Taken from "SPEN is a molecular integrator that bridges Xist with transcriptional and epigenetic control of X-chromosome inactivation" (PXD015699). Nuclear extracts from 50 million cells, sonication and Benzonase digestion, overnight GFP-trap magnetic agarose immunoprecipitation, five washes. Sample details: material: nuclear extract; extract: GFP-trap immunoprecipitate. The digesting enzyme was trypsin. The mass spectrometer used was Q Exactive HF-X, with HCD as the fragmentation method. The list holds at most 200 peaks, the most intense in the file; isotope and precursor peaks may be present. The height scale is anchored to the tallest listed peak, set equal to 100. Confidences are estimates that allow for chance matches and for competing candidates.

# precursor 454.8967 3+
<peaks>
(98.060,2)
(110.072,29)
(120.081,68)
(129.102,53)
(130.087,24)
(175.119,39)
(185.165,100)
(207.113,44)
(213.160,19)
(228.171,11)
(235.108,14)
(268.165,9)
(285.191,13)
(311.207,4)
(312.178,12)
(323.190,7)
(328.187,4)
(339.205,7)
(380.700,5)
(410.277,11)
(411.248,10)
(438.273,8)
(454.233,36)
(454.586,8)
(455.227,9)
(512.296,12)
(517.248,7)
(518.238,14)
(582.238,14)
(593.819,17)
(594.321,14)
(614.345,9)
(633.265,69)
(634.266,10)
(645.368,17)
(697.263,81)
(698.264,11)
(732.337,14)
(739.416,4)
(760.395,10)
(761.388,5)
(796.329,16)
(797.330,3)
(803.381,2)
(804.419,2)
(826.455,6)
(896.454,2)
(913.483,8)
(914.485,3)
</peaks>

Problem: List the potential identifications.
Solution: SFTNSSNLTVHR (0.99)

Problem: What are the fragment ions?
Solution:
  175.119 y1
  312.178 y2
  411.248 y3
  512.296 y4
  739.416 y6
  826.455 y7
  913.483 y8
  235.108 b2
  896.454 y8-NH3
  207.113 a2
  110.072 imm(H)
  120.081 imm(F)
  914.485 y8 isotope